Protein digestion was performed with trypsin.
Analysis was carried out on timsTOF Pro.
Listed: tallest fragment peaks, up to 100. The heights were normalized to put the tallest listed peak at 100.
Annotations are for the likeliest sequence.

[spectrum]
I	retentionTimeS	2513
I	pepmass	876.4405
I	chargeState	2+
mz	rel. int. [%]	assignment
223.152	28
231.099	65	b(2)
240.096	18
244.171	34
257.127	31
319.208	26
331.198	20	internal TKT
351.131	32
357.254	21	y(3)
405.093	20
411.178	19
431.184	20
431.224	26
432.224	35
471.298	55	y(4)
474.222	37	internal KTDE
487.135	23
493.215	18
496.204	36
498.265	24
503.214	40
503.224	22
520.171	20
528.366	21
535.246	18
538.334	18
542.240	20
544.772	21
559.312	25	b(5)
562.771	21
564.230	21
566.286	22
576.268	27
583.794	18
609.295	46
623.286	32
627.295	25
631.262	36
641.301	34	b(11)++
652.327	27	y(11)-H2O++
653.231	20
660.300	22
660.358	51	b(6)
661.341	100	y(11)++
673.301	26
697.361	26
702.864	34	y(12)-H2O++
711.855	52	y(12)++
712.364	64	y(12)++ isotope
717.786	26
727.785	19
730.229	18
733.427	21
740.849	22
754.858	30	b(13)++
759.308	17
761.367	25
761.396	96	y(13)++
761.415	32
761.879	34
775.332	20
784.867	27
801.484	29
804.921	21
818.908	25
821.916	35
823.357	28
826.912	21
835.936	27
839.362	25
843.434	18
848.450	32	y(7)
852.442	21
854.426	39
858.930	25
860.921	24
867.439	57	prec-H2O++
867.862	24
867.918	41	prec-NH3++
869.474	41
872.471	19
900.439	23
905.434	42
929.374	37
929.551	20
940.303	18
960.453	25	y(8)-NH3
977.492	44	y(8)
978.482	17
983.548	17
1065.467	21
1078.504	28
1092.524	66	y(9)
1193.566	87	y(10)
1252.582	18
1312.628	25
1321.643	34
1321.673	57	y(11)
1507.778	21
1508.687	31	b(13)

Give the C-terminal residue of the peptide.
Lysine, K.

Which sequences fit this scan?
{"TEVTKTDETFENLPK": "99%"}